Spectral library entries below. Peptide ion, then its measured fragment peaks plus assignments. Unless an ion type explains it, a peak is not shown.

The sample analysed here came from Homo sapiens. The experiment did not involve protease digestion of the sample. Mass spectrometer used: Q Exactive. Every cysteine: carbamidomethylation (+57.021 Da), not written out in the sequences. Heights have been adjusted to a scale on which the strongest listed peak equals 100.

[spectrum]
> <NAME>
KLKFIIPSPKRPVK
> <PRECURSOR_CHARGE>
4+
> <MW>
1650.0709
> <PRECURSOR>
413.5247
|| m/z (Th) || Rel. Int. || Annotation ||
|| 120.081 || 23 || F immonium ||
|| 129.103 || 60 || y1-H2O ||
|| 130.086 || 4 || y1-NH3 ||
|| 147.113 || 6 || y1 ||
|| 157.097 || 13 || internal-PS-CO ||
|| 185.092 || 13 || internal-PS ||
|| 242.185 || 4 || b2 ||
|| 500.324 || 4 || b4-NH3 ||
|| 502.331 || 4 || b13^3 ||
|| 602.436 || 25 || a5 ||
|| 613.408 || 5 || b5-NH3 ||
|| 630.434 || 16 || b5 ||
|| 724.482 || 64 || y6 ||
|| 793.503 || 7 || y7-H2O ||
|| 811.513 || 35 || y7 ||
|| 890.556 || 25 || y8-H2O ||
|| 908.567 || 100 || y8 ||
|| 1021.653 || 12 || y9 ||
Chance of being right: 99%